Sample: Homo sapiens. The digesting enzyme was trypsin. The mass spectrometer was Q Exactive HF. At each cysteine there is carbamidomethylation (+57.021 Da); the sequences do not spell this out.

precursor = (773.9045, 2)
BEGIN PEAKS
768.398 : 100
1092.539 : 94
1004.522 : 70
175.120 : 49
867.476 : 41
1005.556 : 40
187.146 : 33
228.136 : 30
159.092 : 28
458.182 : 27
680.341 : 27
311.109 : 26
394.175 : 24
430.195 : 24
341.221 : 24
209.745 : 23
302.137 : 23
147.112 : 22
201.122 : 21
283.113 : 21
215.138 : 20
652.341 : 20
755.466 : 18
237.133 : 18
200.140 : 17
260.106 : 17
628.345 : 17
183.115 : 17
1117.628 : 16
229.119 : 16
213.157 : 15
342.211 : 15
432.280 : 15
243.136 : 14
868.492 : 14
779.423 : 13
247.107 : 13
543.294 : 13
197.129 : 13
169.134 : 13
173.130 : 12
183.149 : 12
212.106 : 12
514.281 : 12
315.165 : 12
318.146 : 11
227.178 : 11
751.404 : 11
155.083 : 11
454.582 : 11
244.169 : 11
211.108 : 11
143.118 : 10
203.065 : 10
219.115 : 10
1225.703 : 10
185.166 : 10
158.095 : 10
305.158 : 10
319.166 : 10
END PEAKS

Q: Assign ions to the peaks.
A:
y1: 175.120
y6: 768.398
y7: 867.476
y8: 1004.522
y9: 1117.628
b2: 203.065
b3: 302.137
b4: 430.195
b6: 680.341
y1-17: 158.095
y2-17: 305.158
a6: 652.341
internal VQI: 341.221

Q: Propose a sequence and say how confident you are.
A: SDVQIHVPTFTFR (0.99)